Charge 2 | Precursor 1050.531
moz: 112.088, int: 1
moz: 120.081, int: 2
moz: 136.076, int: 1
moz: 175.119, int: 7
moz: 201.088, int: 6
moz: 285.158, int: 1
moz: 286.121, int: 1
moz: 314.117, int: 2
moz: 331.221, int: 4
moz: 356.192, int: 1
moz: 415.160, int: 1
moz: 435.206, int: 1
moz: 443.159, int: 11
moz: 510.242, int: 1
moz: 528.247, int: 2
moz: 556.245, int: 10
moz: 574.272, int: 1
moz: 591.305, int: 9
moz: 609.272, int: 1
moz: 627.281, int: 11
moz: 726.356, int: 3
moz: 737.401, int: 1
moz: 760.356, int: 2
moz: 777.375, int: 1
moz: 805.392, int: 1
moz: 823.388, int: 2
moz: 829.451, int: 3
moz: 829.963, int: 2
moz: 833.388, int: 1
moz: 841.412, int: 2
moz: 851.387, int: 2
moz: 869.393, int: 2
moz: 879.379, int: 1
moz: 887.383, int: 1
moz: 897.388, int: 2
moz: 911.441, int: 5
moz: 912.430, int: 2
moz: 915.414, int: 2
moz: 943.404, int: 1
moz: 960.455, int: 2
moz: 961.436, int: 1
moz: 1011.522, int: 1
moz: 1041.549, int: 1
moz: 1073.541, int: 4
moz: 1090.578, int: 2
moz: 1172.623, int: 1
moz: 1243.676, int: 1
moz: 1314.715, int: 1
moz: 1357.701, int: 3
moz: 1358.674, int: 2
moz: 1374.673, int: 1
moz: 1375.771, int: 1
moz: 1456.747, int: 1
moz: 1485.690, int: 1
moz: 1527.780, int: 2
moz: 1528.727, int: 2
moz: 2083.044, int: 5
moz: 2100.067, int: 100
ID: (pyro)-QMAEIAVNAVLTVADMERR (99%)
PTMs: cyclisation to pyroglutamate on the N-terminus | Explained intensity: 78% | Backbone bonds with an ion: 11 of 18 | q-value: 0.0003 | Measured neutral mass: 2099.047 Da | Order taken from the database: Q1-A3, N8-A9, L11-V13, A14-D15, M16-E17
Peak annotations:
mz,ion
112.088,Imm-R-NH3
175.119,y_1
285.158,internal AVN
286.121,a_3
314.117,b_3
331.221,y_2
356.192,internal AVNA
443.159,b_4
528.247,a_5
556.245,b_5
574.272,y_4-NH3
591.305,y_4
609.272,b_6-H2O
627.281,b_6
726.356,b_7
737.401,y_13++
777.375,y_6
829.451,y_15++
911.441,b_9
960.455,y_8-NH3
1073.541,y_9-NH3
1090.578,y_9
1172.623,y_10-NH3
1357.701,y_12-NH3
1456.747,y_13-NH3
1527.780,y_14-NH3
2100.067,p

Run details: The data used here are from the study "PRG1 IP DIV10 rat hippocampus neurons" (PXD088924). The specimen is from Rattus norvegicus. Sample details: material: primary hippocampal neurons, immunoprecipitate; time: 10 days in vitro. Enzyme: trypsin. Mass spectrometer: Q Exactive HF-X. The software merged each recognised isotope cluster into one peak at charge 1.